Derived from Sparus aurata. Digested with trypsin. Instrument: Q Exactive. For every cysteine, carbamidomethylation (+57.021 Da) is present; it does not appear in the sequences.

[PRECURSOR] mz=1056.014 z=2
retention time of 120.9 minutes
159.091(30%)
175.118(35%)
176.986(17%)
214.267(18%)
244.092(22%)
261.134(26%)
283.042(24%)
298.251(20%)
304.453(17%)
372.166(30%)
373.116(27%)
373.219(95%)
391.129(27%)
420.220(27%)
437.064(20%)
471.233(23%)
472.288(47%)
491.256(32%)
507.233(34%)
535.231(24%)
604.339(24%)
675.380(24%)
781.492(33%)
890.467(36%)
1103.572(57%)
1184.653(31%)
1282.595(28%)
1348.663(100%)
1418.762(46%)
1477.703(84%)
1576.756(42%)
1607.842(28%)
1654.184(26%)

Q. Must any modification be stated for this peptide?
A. No modifications to list.

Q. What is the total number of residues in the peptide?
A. It contains 22 residues.

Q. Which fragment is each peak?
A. 175.118 [y1 +R], 420.220 [y4 +SSA], 491.256 [y5 +A], 604.339 [y6 +I], 675.380 [y7 +A], 890.467 [y9 +SQ], 1103.572 [y12 +GGV], 1348.663 [y15 +GGM], 1477.703 [y16 +E], 372.166 [b4], 535.231 [b5 +Y], 507.233 [a5], 244.092 [int(EGG)], 159.091 [W immonium]

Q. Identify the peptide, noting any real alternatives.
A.
1) GAWGYVEGGMGGVSQAIASSAR, 0.90

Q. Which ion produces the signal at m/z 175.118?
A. The peak at m/z 175.118 is assigned to y1, which represents the last residue (R), charge 1+.

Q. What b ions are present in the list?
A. b4 and b5.

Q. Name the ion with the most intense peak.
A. The ion y15 accounts for m/z 1348.663: the last 15 residues (GGMGGVSQAIASSAR), charge 1+.

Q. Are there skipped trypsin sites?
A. Count: 0.